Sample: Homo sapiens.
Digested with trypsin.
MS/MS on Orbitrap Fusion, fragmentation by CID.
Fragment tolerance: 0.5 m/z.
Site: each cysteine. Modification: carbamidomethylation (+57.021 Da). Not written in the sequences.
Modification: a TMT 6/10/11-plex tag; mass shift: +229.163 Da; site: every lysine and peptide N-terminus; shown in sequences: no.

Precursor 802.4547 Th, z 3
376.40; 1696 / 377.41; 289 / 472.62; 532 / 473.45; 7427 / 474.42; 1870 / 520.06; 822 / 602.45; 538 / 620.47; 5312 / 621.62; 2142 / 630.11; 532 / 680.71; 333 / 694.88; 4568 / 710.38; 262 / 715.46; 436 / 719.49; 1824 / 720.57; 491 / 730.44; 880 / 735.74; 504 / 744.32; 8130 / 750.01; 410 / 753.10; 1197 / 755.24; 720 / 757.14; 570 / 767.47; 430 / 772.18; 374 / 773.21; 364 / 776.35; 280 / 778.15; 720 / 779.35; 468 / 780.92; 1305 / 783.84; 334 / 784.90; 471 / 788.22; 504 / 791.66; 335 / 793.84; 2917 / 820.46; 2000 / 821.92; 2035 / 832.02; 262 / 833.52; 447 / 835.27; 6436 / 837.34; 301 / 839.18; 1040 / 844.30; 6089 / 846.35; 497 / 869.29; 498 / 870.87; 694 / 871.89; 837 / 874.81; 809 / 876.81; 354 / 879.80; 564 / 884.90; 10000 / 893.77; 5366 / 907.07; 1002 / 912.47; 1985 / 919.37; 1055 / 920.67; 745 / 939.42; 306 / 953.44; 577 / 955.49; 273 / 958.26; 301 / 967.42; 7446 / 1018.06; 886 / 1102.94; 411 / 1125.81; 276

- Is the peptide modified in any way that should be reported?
  No modifications to list.

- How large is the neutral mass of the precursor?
  2404.342 Da, calculated as (m/z − 1.00728) × 3.

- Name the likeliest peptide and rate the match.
  #1 ERVTPPEGYEVVTVFPK [99%]

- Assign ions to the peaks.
  y1 = 376.40; y1 iso1 = 377.41; y2 = 473.45; y2 iso1 = 474.42; b7++ = 520.06; y3-H2O = 602.45; y3 = 620.47; y3 iso1 = 621.62; b9++ = 630.11; b4 = 715.46; y4 = 719.49; y4 iso1 = 720.57; b11++ = 744.32; b12++ = 793.84; y5 = 820.46; b13-H2O++ = 835.27; b13++ = 844.30; b14++ = 893.77; b15++ = 967.42